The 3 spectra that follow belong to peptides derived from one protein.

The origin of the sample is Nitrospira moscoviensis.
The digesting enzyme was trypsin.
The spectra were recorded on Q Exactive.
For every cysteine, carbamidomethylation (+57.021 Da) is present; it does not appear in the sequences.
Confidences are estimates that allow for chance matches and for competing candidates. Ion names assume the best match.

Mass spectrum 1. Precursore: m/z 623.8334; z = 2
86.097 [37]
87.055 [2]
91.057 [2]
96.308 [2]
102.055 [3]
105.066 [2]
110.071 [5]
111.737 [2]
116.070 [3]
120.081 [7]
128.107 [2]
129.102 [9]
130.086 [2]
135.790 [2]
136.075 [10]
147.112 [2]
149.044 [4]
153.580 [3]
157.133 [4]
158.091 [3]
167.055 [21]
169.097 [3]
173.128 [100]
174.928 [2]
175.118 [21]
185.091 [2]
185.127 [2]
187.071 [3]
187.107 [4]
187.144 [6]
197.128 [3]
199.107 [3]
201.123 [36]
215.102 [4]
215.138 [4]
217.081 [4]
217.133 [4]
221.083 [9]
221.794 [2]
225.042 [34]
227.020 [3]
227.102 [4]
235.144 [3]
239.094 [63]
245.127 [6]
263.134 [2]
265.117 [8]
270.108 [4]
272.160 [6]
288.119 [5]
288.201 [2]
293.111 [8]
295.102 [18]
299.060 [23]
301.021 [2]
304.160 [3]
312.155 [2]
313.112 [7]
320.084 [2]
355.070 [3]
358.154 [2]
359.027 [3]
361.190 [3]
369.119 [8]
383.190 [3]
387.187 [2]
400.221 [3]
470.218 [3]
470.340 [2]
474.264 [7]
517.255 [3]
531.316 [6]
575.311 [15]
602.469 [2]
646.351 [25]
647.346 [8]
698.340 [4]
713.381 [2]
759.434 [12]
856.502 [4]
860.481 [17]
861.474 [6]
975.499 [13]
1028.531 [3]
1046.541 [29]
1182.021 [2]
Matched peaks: 175.12 y1, 304.16 y2, 474.26 y4, 575.31 y5, 646.35 y6, 759.43 y7, 860.48 y8, 975.50 y9, 1046.54 y10, 201.12 b2, 272.16 b3, 387.19 b4, 158.09 y1-NH3, 400.22 y3-NH3, 1028.53 y10-H2O, 470.22 b5-H2O, 173.13 a2, 157.13 int(IA-CO), 185.13 int(IA), 187.07 int(AD), 187.14 int(TL-CO), 197.13 int(TL-H2O), 215.14 int(TL), 217.08 int(DT), 270.11 int(ADT-H2O), 288.12 int(ADT), 86.10 immonium L/I, 102.06 immonium E
Candidate: SIADTLATGIER
Match confidence: near certain

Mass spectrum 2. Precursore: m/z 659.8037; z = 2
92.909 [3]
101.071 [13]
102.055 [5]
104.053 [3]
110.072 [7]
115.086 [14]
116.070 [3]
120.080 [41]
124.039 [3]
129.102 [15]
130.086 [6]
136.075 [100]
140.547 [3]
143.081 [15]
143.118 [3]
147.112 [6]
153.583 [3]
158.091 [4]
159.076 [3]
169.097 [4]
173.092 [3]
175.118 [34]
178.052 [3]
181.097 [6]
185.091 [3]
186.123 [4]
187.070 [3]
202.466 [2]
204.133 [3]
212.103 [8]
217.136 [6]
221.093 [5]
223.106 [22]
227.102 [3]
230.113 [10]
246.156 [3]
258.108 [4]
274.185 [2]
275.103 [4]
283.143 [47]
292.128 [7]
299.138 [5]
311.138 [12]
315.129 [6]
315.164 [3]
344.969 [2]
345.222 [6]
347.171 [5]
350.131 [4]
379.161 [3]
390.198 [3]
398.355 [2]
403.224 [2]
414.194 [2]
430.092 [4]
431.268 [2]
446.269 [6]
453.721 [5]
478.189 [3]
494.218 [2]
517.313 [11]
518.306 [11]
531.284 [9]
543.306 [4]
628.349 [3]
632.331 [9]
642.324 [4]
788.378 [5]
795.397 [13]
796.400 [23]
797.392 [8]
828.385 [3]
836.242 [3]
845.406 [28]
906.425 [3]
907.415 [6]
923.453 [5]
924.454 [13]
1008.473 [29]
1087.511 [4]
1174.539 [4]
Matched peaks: 175.12 y1, 274.19 y2, 345.22 y3, 531.28 y5, 788.38 y7, 845.41 y8, 1008.47 y9, 311.14 b2, 158.09 y1-NH3, 642.32 y6-NH3, 828.39 y8-NH3, 283.14 a2, 159.08 int(GE-CO), 187.07 int(GE), 221.09 int(YG), 258.11 int(EQ), 315.13 int(GEQ), 350.13 int(YGE), 478.19 int(YGEQ), 101.07 immonium Q, 102.06 immonium E, 120.08 immonium F, 136.08 immonium Y
Candidate: FYYGEQGEAVR
Match confidence: near certain
Probable co-eluting peptide: AASYQYDASLAR, charge 2, m/z 658.31; its peaks: 143.08 b2, 230.11 b3, 246.16 y2, 446.27 y4, 632.33 y6, 795.40 y7, 923.45 y8

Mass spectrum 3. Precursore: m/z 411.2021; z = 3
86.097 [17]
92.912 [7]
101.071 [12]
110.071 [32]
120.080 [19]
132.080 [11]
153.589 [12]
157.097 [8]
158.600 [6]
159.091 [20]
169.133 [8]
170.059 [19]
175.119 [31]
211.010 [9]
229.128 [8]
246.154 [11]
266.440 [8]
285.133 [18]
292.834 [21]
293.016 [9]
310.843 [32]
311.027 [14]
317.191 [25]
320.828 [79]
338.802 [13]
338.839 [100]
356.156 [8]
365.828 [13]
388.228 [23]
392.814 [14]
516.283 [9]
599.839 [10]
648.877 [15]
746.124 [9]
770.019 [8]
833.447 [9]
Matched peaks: 175.12 y1, 246.15 y2, 317.19 y3, 388.23 y4, 516.28 y5, 229.13 y2-NH3, 101.07 immonium Q, 110.07 immonium H, 120.08 immonium F, 159.09 immonium W
Candidate: WFHSTGQAAAR
Match confidence: near certain

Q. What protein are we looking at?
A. histidine kinase (NITMOv2_3271, A0A0K2GFN3).